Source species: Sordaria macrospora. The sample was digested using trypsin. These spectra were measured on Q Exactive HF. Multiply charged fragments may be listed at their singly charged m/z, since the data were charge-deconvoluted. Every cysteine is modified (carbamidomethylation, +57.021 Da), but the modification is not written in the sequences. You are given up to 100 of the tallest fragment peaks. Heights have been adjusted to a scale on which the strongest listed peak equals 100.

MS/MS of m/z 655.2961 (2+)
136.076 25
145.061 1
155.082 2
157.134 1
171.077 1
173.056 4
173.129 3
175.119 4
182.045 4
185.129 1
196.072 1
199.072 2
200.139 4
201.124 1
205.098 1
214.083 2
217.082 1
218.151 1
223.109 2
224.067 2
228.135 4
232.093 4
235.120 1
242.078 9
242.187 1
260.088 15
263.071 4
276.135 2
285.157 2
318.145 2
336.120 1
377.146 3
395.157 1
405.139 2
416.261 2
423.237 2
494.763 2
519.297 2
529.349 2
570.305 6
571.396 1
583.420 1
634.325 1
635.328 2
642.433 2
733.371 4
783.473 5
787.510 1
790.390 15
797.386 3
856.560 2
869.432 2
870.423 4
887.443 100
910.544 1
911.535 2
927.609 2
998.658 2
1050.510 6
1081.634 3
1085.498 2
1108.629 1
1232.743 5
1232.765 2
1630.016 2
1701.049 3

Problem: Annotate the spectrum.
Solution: 175.119 (y1), 423.237 (y3), 570.305 (y4), 733.371 (y5), 790.390 (y6), 887.443 (y7), 1050.510 (y8), 173.056 (b2), 260.088 (b3), 869.432 (y7-H2O), 870.423 (y7-NH3), 242.078 (b3-H2O), 405.139 (b4-H2O), 145.061 (a2), 232.093 (a3), 155.082 (internal PG), 318.145 (internal YPG), 136.076 (imm. Y)

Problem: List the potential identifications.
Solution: DGSYPGYFTFR
Estimated probability: 99%

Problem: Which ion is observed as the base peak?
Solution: m/z 887.443 is y7: the last 7 residues (PGYFTFR), charge 1+.

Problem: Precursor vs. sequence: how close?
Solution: Computed m/z 655.2960, giving +0.1 ppm error.

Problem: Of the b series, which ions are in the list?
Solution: b2 and b3.

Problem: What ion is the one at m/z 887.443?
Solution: The peak at m/z 887.443 is the ion y7, which here means the last 7 residues (PGYFTFR), charge 1+.